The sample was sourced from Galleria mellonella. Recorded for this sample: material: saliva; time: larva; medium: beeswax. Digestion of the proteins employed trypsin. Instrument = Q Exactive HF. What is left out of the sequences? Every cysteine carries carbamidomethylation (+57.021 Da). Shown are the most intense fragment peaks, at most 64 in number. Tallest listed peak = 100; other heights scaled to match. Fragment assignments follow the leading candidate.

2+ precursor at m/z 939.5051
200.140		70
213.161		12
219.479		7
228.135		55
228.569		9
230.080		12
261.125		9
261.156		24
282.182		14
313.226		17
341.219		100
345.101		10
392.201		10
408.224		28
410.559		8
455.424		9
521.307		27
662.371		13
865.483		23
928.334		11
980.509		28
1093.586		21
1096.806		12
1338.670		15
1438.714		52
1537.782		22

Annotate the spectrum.
y2 at 261.156 | y3 at 408.224 | y4 at 521.307 | y8 at 865.483 | y9 at 980.509 | y10 at 1093.586 | y13 at 1438.714 | y14 at 1537.782 | b2 at 228.135 | b3 at 341.219 | a2 at 200.140 | a3 at 313.226 | int(LV) at 213.161

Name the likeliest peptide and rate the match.
NLLVTDEIDSASVLFNK (90%)